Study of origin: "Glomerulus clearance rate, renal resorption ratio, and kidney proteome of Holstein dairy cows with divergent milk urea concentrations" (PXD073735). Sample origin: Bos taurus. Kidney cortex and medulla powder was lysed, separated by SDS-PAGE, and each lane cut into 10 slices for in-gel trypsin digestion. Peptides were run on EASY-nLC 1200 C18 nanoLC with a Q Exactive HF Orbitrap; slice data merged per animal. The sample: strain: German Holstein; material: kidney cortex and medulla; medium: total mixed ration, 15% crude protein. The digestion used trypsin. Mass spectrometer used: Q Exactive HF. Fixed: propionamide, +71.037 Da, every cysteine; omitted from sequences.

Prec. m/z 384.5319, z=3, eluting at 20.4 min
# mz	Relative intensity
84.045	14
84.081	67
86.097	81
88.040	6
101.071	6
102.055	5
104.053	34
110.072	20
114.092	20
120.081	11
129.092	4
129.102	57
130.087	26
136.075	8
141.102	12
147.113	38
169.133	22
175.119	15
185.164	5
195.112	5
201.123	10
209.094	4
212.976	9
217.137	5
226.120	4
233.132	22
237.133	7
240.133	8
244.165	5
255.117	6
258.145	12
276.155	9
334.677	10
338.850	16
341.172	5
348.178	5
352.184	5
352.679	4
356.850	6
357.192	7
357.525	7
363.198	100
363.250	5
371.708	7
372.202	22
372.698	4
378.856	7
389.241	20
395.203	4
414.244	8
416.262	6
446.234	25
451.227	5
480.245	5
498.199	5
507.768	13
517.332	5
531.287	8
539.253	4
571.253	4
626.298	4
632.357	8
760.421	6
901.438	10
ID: M(ox)IMQDKLEK
Reliability: probable
Other contenders: MIM(ox)QDKLEK (unlikely)
Elemental formula: C48H86N12O16S2; Theoretical neutral mass: 1150.5726 Da; Precursor mass error: +1.1 ppm; Matched intensity: 64%; Cleavages seen: 7 of 8; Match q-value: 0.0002; Observed mass: 1150.574 Da; Order taken from the database: M1-I2
Ions assigned under the best match: 363.198 (prec-64^3); 86.097 (immonium L/I); 84.081 (immonium K-17); 129.102 (y1-18); 147.113 (y1); 104.053 (immonium M); 130.087 (y1-17); 446.234 (y7^2); 233.132 (a2); 372.202 (y6-17^2); 389.241 (y3); 84.045 (immonium E-18); 258.145 (y2-18); 276.155 (y2); 632.357 (y5); 371.708 (y6-18^2); 378.856 (prec-17^3); 760.421 (y6); 88.040 (immonium D); 101.071 (immonium Q); 102.055 (immonium E); 517.332 (y4); 571.253 (b5-64)